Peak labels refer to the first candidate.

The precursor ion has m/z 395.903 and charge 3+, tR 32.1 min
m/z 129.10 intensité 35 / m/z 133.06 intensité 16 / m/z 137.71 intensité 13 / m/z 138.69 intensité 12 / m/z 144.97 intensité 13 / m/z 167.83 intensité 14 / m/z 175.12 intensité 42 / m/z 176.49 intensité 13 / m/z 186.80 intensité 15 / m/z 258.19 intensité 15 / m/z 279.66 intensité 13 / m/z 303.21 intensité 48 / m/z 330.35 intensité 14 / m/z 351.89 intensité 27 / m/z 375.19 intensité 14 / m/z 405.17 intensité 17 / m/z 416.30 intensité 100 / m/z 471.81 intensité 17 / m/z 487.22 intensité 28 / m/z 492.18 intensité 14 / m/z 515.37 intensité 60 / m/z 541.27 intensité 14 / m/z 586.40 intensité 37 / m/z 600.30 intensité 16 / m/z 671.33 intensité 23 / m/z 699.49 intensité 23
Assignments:
y1: 175.12
y2: 303.21
y3: 416.30
y4: 515.37
y4(2+): 258.19
y5: 586.40
y6: 699.49
y8(2+): 471.81
b4: 487.22
b5: 600.30
b6: 671.33
Match: DQKDIAVIKR, probability 99%
Modifications: none
Calculated mass: 1184.6877 Da
Share of listed intensity explained: 63%
Bonds covered: 7 of 9
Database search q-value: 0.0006
From protein: glutamine--fructose-6-phosphate transaminase (isomerizing) (LOC113492741, A0A7E5VD55)
Location: 46-55
Organism: Trichoplusia ni
Measured neutral mass: 1184.687 Da
Specificity: one end was not made by the enzyme
Stretches of unproven order: D1-Q2, K3-D4

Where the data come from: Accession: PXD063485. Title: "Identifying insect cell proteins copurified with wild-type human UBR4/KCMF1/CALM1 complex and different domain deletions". The sample originates from Trichoplusia ni. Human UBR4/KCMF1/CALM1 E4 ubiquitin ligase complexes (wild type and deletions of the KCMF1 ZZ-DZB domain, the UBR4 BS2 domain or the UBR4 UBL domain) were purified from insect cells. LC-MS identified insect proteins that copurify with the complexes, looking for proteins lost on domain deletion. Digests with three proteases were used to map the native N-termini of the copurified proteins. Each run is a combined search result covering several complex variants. The sample: strain: High Five cells; material: purified recombinant human UBR4/KCMF1/CALM1 complex with copurified insect proteins; extract: HisTrap affinity and size-exclusion purification. Protease for the digest: Asp-N. Data were collected with HCD fragmentation on Orbitrap Exploris 480.